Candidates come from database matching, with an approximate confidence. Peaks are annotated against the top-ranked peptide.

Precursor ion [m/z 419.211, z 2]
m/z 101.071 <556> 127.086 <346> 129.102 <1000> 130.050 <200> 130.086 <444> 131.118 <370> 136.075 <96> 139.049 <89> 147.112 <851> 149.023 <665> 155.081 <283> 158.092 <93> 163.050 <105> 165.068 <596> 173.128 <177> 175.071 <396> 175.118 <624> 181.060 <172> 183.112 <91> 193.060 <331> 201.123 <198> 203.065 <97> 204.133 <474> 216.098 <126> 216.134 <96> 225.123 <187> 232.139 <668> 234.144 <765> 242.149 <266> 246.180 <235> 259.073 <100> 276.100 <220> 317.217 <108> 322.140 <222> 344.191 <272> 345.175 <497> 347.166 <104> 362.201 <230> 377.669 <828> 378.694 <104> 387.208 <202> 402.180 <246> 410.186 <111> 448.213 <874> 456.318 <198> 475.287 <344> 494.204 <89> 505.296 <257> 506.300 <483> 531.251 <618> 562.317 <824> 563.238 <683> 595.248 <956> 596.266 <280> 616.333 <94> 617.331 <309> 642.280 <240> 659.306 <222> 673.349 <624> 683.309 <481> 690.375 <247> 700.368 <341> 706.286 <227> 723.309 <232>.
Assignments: 147.112 (y1), 234.144 (y2), 362.201 (y3), 475.287 (y4), 562.317 (y5), 690.375 (y6), 276.100 (b2), 129.102 (y1-H2O), 130.086 (y1-NH3), 216.134 (y2-H2O), 344.191 (y3-H2O), 345.175 (y3-NH3), 673.349 (y6-NH3), 259.073 (b2-NH3), 387.208 (prec-CH4SO++), 101.071 (imm. Q)
Likeliest peptide: M[Oxidation]QSIQSK
Estimated probability: 0.99
Calculated monoisotopic mass: 836.4062 Da | Explained intensity: 32% | Bonds covered: 6 of 6 | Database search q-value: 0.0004 | Organism: Vibrio cholerae | Observed mass: 836.407 Da | Stretches of unproven order: none

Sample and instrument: Sample organism: Vibrio cholerae O1 biovar El Tor str. N16961. The sample: material: cell lysate immunoprecipitate; genotype: wild type with SPA-tagged vcdP over-expression plasmid; treatment: anti-FLAG pull-down; medium: LB; time: mid-log phase. Proteins were digested with trypsin. MS/MS on Q Exactive Plus, fragmentation by HCD.